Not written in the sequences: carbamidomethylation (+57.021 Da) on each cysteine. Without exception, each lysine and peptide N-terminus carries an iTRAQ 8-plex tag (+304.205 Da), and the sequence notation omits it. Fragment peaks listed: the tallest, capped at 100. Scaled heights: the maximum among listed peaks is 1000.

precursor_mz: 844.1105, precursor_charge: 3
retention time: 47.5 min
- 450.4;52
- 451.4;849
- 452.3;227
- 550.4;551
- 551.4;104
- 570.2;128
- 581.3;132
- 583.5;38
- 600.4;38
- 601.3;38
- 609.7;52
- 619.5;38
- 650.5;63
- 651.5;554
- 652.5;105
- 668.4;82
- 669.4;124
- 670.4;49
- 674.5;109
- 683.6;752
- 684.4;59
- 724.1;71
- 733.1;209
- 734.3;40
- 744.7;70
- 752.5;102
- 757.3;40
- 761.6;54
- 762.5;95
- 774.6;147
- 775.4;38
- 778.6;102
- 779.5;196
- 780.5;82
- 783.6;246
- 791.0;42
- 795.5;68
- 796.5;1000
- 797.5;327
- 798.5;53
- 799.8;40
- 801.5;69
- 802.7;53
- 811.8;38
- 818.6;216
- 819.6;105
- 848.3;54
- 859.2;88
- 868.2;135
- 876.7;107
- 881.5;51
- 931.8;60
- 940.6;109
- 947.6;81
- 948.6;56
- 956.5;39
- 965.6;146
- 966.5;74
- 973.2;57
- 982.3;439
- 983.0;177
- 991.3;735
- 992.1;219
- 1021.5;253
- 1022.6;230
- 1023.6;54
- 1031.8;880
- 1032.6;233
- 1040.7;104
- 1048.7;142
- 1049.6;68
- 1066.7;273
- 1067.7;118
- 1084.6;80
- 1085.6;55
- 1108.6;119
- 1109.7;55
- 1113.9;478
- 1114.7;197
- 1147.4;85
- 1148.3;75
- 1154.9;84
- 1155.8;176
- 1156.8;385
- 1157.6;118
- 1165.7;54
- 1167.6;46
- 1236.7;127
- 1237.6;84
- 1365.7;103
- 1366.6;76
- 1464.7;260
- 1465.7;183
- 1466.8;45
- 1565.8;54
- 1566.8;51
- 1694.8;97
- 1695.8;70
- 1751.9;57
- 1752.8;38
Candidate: FESQPQSQEVTEGQTVK
Assignment confidence: 99%
Theoretical neutral mass: 2529.3172 Da; Matched intensity: 62%; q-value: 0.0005; Source protein: Myosin light chain kinase, smooth muscle (Mylk, D3ZFU9); Measured neutral mass: 2529.310 Da; Stretches of unproven order: F1-E2, P5-Q6
What each peak is: {"b4": 796.5, "y1": 451.4, "b9^2+": 683.6, "b15^2+": 991.3, "y3": 651.5, "y2": 550.4, "b15-H2O^2+": 982.3, "b4 isotope": 797.5, "y7": 1066.7, "b10": 1464.7, "b6": 1021.5, "b11^2+": 783.6, "y5-H2O": 818.6, "b10^2+": 733.1, "y4": 779.5, "b10 isotope": 1465.7, "b11-H2O^2+": 774.6, "y6": 965.6, "y7-H2O": 1048.7, "y13^2+": 868.2, "b2": 581.3, "b8": 1236.7, "b7": 1108.6, "y7 isotope": 1067.7, "b14^2+": 940.6, "b9-H2O^2+": 674.5, "b13^2+": 876.7, "y3 isotope": 652.5, "y2 isotope": 551.4, "b9": 1365.7, "b12": 1694.8, "y4-NH3": 762.5, "y13-H2O^2+": 859.2, "b8 isotope": 1237.6, "b3": 668.4, "y4 isotope": 780.5, "y6-H2O": 947.6, "b9 isotope": 1366.6, "b12 isotope": 1695.8, "b13": 1751.9, "b7 isotope": 1109.7, "y8": 1165.7, "b11": 1565.8, "y4-H2O": 761.6, "b11 isotope": 1566.8, "b13 isotope": 1752.8, "y8^2+": 583.5}

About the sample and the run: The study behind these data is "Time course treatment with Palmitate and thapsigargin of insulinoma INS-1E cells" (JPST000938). Origin (species): Rattus rattus. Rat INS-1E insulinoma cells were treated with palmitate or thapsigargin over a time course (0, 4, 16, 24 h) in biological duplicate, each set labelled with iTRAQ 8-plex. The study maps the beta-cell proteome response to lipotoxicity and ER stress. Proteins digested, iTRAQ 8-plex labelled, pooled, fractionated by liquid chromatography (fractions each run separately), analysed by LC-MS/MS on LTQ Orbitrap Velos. Recorded for this sample: material: INS-1E insulinoma cells; strain: INS-1E. The digest was prepared with trypsin. Mass spectrometer: LTQ Orbitrap Velos. Fragmentation method: CID. Expect fragment mass errors of up to 0.5 m/z.